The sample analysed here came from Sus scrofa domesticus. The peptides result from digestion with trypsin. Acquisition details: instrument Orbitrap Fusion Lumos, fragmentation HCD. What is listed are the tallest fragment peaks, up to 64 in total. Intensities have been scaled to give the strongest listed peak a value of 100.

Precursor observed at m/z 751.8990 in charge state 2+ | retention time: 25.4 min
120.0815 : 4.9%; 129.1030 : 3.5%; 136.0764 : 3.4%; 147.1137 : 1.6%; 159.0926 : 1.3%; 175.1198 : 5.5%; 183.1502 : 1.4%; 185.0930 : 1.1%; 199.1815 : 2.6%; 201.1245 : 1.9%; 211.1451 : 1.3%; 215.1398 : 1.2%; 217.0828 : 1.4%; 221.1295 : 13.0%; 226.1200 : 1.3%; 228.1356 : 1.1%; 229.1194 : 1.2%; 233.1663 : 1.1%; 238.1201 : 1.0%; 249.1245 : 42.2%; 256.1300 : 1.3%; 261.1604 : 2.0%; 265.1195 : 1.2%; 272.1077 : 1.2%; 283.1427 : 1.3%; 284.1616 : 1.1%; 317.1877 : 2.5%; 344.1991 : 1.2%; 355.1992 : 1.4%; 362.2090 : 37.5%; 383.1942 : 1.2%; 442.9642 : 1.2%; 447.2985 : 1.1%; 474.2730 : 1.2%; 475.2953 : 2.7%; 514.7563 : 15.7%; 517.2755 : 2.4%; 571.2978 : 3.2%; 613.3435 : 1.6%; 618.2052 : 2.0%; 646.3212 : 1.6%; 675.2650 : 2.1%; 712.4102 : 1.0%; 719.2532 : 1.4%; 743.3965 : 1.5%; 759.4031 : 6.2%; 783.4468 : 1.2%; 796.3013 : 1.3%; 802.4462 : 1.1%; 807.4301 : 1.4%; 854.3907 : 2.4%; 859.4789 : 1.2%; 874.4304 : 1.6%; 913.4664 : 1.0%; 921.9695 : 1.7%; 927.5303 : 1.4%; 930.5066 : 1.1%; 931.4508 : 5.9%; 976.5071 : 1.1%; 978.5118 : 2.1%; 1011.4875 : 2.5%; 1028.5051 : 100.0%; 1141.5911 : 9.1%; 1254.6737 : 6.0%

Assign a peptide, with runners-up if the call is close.
TFLLPGDLENLDR - 0.99

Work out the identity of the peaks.
Imm-F 120.0815; y1+ 175.1198; int(LP-CO) 183.1502; int(DL-CO) 201.1245; int(LP) 211.1451; a2+ 221.1295; int(NL) 228.1356; int(DL) 229.1194; int(FL-CO) 233.1663; b2+ 249.1245; int(FL) 261.1604; b3-H2O+ 344.1991; b3+ 362.2090; int(LPGD) 383.1942; a4+ 447.2985; b4+ 475.2953; y9++ 514.7563; y4+ 517.2755; y10++ 571.2978; y5+ 646.3212; y6+ 759.4031; y7+ 874.4304; y8+ 931.4508; y9-NH3+ 1011.4875; y9+ 1028.5051; y10+ 1141.5911; y11+ 1254.6737

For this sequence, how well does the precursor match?
With a calculated m/z of 751.8961, the error comes to +3.8 ppm.